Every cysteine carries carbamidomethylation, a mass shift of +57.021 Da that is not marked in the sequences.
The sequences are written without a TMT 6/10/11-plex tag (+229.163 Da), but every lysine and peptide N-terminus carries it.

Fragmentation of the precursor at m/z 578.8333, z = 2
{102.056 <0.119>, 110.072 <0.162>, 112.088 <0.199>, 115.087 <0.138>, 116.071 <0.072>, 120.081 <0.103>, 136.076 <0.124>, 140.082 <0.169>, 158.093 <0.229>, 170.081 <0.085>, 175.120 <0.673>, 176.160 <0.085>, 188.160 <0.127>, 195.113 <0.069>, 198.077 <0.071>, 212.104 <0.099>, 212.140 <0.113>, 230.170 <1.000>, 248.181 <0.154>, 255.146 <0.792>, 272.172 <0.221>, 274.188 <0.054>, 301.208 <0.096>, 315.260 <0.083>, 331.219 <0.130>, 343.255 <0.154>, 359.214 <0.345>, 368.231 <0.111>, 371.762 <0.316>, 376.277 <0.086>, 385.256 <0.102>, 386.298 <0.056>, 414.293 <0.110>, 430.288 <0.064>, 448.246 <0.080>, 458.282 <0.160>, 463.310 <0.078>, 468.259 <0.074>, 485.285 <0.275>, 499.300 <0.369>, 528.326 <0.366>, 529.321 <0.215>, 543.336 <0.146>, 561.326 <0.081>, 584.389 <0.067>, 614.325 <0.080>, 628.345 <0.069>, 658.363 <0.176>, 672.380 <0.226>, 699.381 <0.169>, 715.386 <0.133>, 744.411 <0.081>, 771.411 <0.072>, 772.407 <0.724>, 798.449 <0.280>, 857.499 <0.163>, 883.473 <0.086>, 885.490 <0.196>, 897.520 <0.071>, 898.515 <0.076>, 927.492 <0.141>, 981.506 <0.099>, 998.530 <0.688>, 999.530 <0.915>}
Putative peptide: EVAEGGLPR
Probability correct: 0.90
Modified residues: only the fixed ones | Formula: C47[13C]4H86N13[15N]O16 | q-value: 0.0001
Annotation:
102.056  imm(E)
112.088  imm(R-NH3)
158.093  y1-NH3
175.120  y1
230.170  tag ion
255.146  y2-NH3
272.172  y2
331.219  a1
359.214  b1
368.231  y3-NH3
385.256  y3
430.288  a2
458.282  b2
499.300  y5
529.321  b3
628.345  y6
658.363  b4
699.381  y7
715.386  b5
744.411  a6
772.407  b6
798.449  y8
857.499  a7
885.490  b7

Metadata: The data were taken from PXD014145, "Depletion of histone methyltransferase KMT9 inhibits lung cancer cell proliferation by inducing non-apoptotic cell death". Organism of origin: Homo sapiens. Sample details: strain: A549; material: cells; time: 3 days after transfection; medium: DMEM with 10% fetal calf serum; mixed conditions: siControl and siKMT9alpha knock-down, 4 replicates each. Protease for the digest: trypsin. Instrument used: Q Exactive. Fragmentation used: HCD.